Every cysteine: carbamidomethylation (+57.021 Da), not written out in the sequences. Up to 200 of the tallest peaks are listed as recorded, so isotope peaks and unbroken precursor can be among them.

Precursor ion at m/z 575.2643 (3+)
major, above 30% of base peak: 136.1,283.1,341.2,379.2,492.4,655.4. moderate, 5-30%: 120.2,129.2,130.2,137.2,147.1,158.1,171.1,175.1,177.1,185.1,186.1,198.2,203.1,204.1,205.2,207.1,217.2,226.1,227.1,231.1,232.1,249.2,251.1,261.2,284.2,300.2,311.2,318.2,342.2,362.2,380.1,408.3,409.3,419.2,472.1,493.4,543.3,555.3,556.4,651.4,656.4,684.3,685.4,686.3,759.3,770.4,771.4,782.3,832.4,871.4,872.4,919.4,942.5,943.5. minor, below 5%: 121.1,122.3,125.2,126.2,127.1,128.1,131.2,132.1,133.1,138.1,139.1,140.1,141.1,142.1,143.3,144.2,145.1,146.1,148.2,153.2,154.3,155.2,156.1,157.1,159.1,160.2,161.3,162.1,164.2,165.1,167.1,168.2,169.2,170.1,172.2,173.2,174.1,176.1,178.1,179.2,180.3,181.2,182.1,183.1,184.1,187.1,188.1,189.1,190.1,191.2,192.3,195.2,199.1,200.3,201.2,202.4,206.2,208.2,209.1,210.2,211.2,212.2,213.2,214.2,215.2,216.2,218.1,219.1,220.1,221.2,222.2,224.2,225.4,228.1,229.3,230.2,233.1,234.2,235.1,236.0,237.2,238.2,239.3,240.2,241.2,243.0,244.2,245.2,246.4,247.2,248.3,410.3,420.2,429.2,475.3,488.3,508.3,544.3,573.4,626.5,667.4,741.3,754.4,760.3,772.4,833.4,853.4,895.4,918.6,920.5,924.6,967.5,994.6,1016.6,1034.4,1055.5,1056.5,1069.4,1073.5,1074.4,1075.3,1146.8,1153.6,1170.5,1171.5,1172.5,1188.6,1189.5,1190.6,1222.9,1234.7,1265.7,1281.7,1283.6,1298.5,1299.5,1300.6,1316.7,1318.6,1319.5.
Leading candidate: YFPQDMATDYIGFR (secure, 99%)
PTMs: none
Calculated monoisotopic mass: 1722.7712 Da
Backbone bonds with an ion: 11 of 13
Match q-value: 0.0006
Observed mass: 1722.771 Da
Fragment assignments:
- imm Y, 136.1
- y3, 379.2
- a2, 283.1
- y4, 492.4
- y5, 655.4
- y1, 175.1
- y6, 770.4
- y5+i, 656.4
- imm F, 120.2
- y3+i, 380.1
- y7, 871.4
- b3, 408.3
- y1-NH3, 158.1
- y4+i, 493.4
- y8(2+), 472.1
- y3-NH3, 362.2
- y7+i, 872.4
- y6+i, 771.4
- y8, 942.5
- b2, 311.2
- b5, 651.4
- y8+i, 943.5
- b6, 782.3
- y10, 1188.6
- y4-NH3, 475.3
- y9, 1073.5
- y10-H2O, 1170.5
- y1-H2O, 157.1
- y9+i, 1074.4

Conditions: This one is from Flavobacterium sp. 316. Conditions of this sample: strain: DSM2064 (UW101); treatment: phosphate deplete; dose: 50 µM KH2PO4; medium: Minimal A medium with glucose. The digesting enzyme was trypsin. The instrument used was Orbitrap Fusion ETD. Expect fragment mass errors of up to 0.5 m/z.